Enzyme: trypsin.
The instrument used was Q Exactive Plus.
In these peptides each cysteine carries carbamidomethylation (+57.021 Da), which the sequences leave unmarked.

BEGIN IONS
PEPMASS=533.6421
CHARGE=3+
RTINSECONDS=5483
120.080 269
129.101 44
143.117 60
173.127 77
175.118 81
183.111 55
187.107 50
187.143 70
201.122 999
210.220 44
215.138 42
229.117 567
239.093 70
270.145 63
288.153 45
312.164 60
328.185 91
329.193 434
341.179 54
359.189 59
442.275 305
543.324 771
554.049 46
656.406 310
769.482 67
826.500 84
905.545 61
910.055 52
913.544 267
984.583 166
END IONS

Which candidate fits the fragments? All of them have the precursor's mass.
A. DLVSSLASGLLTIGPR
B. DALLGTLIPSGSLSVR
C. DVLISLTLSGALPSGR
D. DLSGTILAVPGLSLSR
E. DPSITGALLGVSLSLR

A = DLVSSLASGLLTIGPR. Matched fragment ions of the b and y series: 11 for A, 1 for B, 3 for C, 2 for D and 1 for E.

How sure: 99%
Labelled peaks: 175.118 [y1] | 187.107 [internal-VS] | 187.143 [internal-LT-CO] | 201.122 [a2] | 215.138 [internal-LT] | 229.117 [b2] | 270.145 [internal-SSL-H2O] | 288.153 [internal-SSL] | 312.164 [y3-NH3] | 328.185 [b3] | 329.193 [y3] | 359.189 [internal-SSLA] | 442.275 [y4] | 543.324 [y5] | 656.406 [y6] | 769.482 [y7] | 826.500 [y8] | 913.544 [y9] | 984.583 [y10]